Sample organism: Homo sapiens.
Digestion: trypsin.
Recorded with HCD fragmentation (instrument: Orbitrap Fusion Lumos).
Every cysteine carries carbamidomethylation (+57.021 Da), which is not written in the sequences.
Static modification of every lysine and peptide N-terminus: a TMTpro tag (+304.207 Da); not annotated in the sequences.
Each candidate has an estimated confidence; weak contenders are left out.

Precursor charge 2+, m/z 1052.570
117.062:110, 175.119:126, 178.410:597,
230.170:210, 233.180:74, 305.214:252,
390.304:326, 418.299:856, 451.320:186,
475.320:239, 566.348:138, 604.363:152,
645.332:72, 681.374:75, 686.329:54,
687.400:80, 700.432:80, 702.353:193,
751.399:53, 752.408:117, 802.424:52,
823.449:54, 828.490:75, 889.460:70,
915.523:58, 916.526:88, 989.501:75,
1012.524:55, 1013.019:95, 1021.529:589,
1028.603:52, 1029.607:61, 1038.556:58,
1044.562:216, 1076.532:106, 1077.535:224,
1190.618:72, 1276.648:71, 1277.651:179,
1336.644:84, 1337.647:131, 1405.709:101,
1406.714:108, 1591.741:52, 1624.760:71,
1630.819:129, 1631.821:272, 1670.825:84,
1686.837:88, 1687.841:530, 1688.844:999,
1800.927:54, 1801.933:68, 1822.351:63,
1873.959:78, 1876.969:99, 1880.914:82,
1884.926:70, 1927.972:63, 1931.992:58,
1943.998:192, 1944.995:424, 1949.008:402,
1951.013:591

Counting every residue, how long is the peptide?
A total of 18 residues.

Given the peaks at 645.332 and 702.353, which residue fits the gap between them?
Spacing 57.021 -> glycine (G), residue mass 57.021.

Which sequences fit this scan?
IGPQQSISTSVGPSASQR (confidence 0.99)

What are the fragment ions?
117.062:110 n/a, 175.119:126 y1, 178.410:597 n/a,
230.170:210 n/a, 233.180:74 n/a, 305.214:252 cleaved tag,
390.304:326 a1, 418.299:856 b1, 451.320:186 n/a,
475.320:239 b2, 566.348:138 n/a, 604.363:152 n/a,
645.332:72 y6, 681.374:75 n/a, 686.329:54 n/a,
687.400:80 n/a, 700.432:80 b4, 702.353:193 y7,
751.399:53 n/a, 752.408:117 n/a, 802.424:52 n/a,
823.449:54 n/a, 828.490:75 b5, 889.460:70 n/a,
915.523:58 b6, 916.526:88 n/a, 989.501:75 y10,
1012.524:55 n/a, 1013.019:95 n/a, 1021.529:589 n/a,
1028.603:52 b7, 1029.607:61 b7+i, 1038.556:58 n/a,
1044.562:216 n/a, 1076.532:106 y11, 1077.535:224 n/a,
1190.618:72 n/a, 1276.648:71 y13, 1277.651:179 n/a,
1336.644:84 n/a, 1337.647:131 n/a, 1405.709:101 n/a,
1406.714:108 n/a, 1591.741:52 n/a, 1624.760:71 n/a,
1630.819:129 n/a, 1631.821:272 n/a, 1670.825:84 n/a,
1686.837:88 y17, 1687.841:530 n/a, 1688.844:999 n/a,
1800.927:54 n/a, 1801.933:68 n/a, 1822.351:63 n/a,
1873.959:78 n/a, 1876.969:99 n/a, 1880.914:82 n/a,
1884.926:70 n/a, 1927.972:63 n/a, 1931.992:58 n/a,
1943.998:192 n/a, 1944.995:424 n/a, 1949.008:402 n/a,
1951.013:591 n/a

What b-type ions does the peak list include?
b1, b2, b4, b5, b6 and b7.

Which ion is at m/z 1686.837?
The signal at m/z 1686.837 corresponds to y17, namely the last 17 residues (GPQQSISTSVGPSASQR), charge 1+.